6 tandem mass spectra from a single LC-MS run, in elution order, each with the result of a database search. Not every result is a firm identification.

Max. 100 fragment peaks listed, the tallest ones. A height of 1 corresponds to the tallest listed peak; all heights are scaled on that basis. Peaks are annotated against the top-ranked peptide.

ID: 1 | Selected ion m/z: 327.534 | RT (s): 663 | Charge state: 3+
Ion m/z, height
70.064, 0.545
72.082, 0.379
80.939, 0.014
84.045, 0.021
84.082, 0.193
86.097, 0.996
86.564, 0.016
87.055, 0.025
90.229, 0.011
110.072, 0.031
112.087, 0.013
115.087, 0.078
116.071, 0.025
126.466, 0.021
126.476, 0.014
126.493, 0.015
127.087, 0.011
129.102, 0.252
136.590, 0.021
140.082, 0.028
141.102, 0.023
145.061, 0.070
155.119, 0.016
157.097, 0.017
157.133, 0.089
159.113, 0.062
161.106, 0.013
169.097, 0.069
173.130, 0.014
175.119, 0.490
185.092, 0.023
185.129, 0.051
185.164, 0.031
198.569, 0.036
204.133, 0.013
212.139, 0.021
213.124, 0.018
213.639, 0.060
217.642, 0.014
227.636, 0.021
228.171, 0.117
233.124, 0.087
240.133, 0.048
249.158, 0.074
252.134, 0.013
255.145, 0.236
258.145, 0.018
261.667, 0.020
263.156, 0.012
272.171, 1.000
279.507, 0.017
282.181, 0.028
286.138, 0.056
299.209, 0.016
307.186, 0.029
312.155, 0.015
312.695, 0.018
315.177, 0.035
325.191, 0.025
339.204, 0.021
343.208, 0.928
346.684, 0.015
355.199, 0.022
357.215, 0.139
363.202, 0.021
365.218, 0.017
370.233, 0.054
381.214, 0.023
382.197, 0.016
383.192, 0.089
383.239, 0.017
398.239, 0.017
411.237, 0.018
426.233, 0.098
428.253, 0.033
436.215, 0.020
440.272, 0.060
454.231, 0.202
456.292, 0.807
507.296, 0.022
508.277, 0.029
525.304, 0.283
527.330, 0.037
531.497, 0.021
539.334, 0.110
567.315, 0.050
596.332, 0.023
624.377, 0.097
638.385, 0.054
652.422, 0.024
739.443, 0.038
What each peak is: 175.119 = y1 +R | 272.171 = y2 +P | 136.590 = y2(2+) | 343.208 = y3 +A | 456.292 = y4 +L | 527.330 = y5 +A | 624.377 = y6 +P | 312.695 = y6(2+) | 228.171 = b2 +VK | 357.215 = b3 +E | 227.636 = b4(2+) +P | 525.304 = b5 +A | 263.156 = b5(2+) | 638.385 = b6 +L | 255.145 = y2-17 | 339.204 = b3-18 | 507.296 = b5-18 | 508.277 = b5-17 | 141.102 = PA-28 internal | 157.133 = AL-28 internal | 169.097 = PA internal | 185.129 = AL internal | 240.133 = KE-18 internal | 258.145 = KE internal | 282.181 = PAL internal | 355.199 = KEP internal | 426.233 = KEPA internal | 70.064 = imm P | 72.082 = imm V | 84.045 = imm E-18 | 84.082 = imm K-17 | 86.097 = imm L/I | 112.087 = imm R-17
Peptide: VKEPALAPR (confidence 98%)
Modified residues: none | Order not fixed by the main ion series: V1-K2

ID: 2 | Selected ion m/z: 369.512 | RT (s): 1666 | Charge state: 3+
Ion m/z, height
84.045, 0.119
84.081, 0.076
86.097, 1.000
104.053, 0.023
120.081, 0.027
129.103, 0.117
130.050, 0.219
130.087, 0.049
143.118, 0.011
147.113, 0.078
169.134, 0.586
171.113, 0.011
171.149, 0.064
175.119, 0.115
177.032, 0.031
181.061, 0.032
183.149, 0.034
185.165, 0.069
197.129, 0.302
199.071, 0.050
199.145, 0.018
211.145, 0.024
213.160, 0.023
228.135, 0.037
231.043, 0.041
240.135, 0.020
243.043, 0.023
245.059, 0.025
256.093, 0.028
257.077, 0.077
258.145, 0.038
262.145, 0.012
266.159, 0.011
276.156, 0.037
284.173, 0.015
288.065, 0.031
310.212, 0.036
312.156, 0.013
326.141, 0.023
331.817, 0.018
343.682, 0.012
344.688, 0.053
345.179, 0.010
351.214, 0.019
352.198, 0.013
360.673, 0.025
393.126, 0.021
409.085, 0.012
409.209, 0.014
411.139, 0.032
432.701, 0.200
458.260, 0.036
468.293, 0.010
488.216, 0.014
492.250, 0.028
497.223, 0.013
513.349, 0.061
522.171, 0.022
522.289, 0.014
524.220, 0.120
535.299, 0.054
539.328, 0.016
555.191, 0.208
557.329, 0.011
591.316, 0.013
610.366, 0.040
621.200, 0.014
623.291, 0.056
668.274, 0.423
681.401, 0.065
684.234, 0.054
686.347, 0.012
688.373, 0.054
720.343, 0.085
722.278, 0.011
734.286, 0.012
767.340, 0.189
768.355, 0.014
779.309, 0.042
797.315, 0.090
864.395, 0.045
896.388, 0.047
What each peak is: 147.113 = y1 +K | 276.156 = y2 +E | 684.234 = y3 +C(gsh) | 797.315 = y4 +I | 896.388 = y5 +V | 497.223 = y6(2+) +P | 331.817 = y6(3+) | 211.145 = b2 +IP | 310.212 = b3 +V | 129.103 = y1-18 | 130.087 = y1-17 | 258.145 = y2-18 | 779.309 = y4-18 | 488.216 = y6-18(2+) | 183.149 = a2 | 84.045 = imm E-18 | 84.081 = imm K-17 | 86.097 = imm L/I
Peptide: IPVIC(gsh)EK (confidence 75%); or something else (confidence 25%)

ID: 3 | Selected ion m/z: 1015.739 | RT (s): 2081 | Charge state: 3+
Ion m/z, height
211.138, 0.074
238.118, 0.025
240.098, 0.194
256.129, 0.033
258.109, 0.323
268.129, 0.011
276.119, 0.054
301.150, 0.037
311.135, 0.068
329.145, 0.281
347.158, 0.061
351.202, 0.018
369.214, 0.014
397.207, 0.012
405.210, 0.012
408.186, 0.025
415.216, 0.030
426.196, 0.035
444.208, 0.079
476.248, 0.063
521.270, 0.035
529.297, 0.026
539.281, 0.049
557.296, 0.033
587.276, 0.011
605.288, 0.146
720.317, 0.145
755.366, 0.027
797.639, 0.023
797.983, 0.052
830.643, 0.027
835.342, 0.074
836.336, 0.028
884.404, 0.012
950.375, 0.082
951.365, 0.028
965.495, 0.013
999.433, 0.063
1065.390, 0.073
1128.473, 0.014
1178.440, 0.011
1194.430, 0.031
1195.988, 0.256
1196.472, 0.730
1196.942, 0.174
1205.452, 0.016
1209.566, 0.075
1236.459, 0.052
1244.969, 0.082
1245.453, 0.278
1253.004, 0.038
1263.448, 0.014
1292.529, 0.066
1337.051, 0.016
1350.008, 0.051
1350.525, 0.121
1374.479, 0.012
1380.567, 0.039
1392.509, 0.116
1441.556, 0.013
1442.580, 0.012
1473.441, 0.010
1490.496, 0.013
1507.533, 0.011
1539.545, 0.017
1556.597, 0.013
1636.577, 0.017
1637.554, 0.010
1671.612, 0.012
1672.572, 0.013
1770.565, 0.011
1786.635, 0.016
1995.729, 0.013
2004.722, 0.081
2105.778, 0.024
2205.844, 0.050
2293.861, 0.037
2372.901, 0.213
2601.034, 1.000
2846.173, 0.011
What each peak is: 405.210 = y3 +TER | 476.248 = y4 +A | 605.288 = y5 +E | 720.317 = y6 +D | 835.342 = y7 +D | 950.375 = y8 +D | 1065.390 = y9 +D | 1194.430 = y10 +E | 1490.496 = y12 +ES(ph) | 1244.969 = y21(2+) | 1350.008 = y23(2+) +PI | 276.119 = b3 +STS | 347.158 = b4 +A | 444.208 = b5 +P | 557.296 = b6 +I | 587.276 = y5-18 | 1263.448 = y11-98 | 1392.509 = y12-98 | 1473.441 = y12-17 | 1507.533 = y13-98 | 1636.577 = y14-98 | 2004.722 = y17-98 | 2105.778 = y18-98 | 2293.861 = y20-98 | 1195.988 = y21-98(2+) | 1236.459 = y21-17(2+) | 2601.034 = y23-98 | 258.109 = b3-18 | 329.145 = b4-18 | 426.196 = b5-18 | 539.281 = b6-18 | 999.433 = b19-98(2+) | 529.297 = a6 | 238.118 = SAP-18 internal | 256.129 = SAP internal | 369.214 = SAPI internal
Peptide: STSAPIPSTTPRDEDES(ph)EDDDDEATER (confidence 95%)
Modified residues: phosphorylation on S17 | Order not fixed by the main ion series: S1-S3, P7-D15, E16-S17, T25-R27

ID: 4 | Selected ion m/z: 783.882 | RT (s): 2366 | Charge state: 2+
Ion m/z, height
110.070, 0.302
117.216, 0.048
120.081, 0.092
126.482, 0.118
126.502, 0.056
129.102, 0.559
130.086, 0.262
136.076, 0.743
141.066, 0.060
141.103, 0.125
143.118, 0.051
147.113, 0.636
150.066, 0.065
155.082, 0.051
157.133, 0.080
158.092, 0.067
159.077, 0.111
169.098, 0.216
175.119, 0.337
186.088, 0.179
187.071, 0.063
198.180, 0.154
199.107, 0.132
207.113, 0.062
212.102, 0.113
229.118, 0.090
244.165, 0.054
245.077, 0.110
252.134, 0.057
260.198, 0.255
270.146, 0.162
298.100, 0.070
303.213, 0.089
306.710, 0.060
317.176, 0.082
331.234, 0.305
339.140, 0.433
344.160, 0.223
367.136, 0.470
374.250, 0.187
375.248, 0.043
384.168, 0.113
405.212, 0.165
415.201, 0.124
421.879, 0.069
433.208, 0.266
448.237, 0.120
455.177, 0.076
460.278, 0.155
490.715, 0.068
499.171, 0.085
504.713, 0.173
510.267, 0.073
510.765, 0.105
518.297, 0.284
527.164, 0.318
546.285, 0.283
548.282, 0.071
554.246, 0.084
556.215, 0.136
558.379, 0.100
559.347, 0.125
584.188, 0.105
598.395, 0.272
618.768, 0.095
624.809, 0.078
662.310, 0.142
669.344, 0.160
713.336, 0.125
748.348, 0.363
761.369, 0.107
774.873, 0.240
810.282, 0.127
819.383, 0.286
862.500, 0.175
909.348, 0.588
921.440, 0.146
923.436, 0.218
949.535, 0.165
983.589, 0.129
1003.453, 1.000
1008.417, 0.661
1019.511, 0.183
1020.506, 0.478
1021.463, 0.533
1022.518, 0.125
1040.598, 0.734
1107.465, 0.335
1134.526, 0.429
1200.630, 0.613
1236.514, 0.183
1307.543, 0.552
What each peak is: 147.113 = y1 +K | 260.198 = y2 +I | 331.234 = y3 +A | 460.278 = y4 +E | 559.347 = y5 +V | 983.589 = y9 | 1040.598 = y10 +G | 1200.630 = y11 +C(cam) | 669.344 = y12(2+) +H | 367.136 = b4 | 527.164 = b5 +C(cam) | 584.188 = b6 +G | 810.282 = b8 +PE | 909.348 = b9 +V | 455.177 = b9(2+) | 1008.417 = b10 +V | 504.713 = b10(2+) | 554.246 = b11(2+) +V | 1236.514 = b12 +E | 618.768 = b12(2+) | 129.102 = y1-18 | 130.086 = y1-17 | 339.140 = a4 | 499.171 = a5 | 774.873 = precursor-18(2+) | 110.070 = imm H
Peptide: GGDHC(cam)GPEVVVEAIK (confidence 99%)
Modified residues: carbamidomethylation on C5 | Order not fixed by the main ion series: G1-D3, P7-E8

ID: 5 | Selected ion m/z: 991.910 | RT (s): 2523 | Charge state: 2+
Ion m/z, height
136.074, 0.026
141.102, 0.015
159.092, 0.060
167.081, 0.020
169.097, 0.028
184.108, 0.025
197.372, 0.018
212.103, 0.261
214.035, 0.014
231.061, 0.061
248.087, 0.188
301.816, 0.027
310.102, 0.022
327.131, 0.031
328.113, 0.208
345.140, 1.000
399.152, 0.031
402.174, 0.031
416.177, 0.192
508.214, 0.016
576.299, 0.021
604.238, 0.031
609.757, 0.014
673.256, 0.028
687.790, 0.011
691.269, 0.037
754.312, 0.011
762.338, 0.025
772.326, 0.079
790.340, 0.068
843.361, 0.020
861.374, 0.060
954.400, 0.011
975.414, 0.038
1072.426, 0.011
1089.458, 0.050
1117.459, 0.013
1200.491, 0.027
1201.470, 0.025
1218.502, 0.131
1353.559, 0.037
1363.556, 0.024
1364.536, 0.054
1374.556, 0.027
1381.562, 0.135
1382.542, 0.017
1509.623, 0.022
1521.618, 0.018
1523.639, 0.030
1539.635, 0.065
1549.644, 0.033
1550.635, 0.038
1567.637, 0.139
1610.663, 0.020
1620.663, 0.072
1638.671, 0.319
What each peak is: 248.087 = y2 +ND | 345.140 = y3 +P | 416.177 = y4 +A | 402.174 = b3 +TYH | 604.238 = b5 +SD | 691.269 = b6 +S | 790.340 = b7 +V | 861.374 = b8 +A | 975.414 = b9 +N | 1089.458 = b10 +N | 1218.502 = b11 +E | 609.757 = b11(2+) | 1381.562 = b12 +Y | 1567.637 = b13 +W | 1638.671 = b14 +A | 231.061 = y2-17 | 327.131 = y3-18 | 328.113 = y3-17 | 399.152 = y4-17 | 673.256 = b6-18 | 772.326 = b7-18 | 843.361 = b8-18 | 1072.426 = b10-17 | 1200.491 = b11-18 | 1201.470 = b11-17 | 1363.556 = b12-18 | 1364.536 = b12-17 | 1549.644 = b13-18 | 1550.635 = b13-17 | 1620.663 = b14-18 | 762.338 = a7 | 141.102 = AP-28 internal | 169.097 = AP internal | 184.108 = PN-28 internal | 212.103 = PN internal | 136.074 = imm Y | 159.092 = imm W
Peptide: TYHSDSVANNEYWAPND (confidence 99%)
Modified residues: none | Order not fixed by the main ion series: T1-H3, S4-D5, N16-D17

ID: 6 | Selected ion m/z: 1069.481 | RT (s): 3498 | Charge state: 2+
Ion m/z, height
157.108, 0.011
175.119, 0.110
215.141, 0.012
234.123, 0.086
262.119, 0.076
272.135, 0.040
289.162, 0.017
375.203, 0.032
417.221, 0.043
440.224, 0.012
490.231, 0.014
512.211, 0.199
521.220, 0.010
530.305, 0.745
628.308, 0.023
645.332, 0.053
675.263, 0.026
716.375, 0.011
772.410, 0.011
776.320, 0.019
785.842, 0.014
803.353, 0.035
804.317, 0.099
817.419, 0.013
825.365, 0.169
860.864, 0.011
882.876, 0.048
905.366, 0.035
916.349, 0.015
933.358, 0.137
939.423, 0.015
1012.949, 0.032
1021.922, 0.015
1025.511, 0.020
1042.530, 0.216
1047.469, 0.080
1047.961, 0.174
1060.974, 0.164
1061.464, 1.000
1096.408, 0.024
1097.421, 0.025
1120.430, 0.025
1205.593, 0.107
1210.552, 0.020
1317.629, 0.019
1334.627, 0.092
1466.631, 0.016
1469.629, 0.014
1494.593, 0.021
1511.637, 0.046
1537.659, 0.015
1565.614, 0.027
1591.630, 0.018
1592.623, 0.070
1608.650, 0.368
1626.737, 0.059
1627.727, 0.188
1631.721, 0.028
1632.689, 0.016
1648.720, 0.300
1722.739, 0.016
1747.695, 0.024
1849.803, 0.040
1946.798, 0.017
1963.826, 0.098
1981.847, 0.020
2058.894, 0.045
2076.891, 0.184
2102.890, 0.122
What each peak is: 175.119 = y1 +R | 289.162 = y2 +N | 417.221 = y3 +Q | 530.305 = y4 +I | 645.332 = y5 +D | 716.375 = y6 +A | 817.419 = y7 +T | 1042.530 = y9 +PQ | 1205.593 = y10 +Y | 1334.627 = y11 +E | 1626.737 = y13 +YE | 262.119 = b2 +NF | 375.203 = b3 +I | 512.211 = b4 +D(na) | 804.317 = b6 +YE | 933.358 = b7 +E | 1608.650 = b13 | 1849.803 = b15 +IQ | 1963.826 = b16 +N | 157.108 = y1-18 | 272.135 = y2-17 | 628.308 = y5-17 | 1025.511 = y9-17 | 1591.630 = b13-17 | 1946.798 = b16-17 | 234.123 = a2 | 776.320 = a6 | 905.366 = a7 | 1060.974 = precursor-17(2+) | 490.231 = YPQT internal
Peptide: NFIDYEEYPQTADIQNR, carrying a sodium ion in place of a proton (+21.982 Da) at an undetermined site (confidence 90%)

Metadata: Sample source (organism): Sordaria macrospora. Mycelium ground in liquid nitrogen, buffer extraction, ethanol precipitation, trypsin or GluC digestion; fractionated peptides on Ultimate 3000 nanoLC with Q Exactive HF, or unfractionated on Orbitrap Fusion Lumos for label-free quantification and PRM; PEAKS searches. Conditions of this sample: strain: R19027 (wild type); genotype: wild type; genome: PRJNA391581; material: mycelium; time: 7 days; medium: BMM liquid medium; method: trypsin digestion, pH 8. Proteolytic enzyme: trypsin.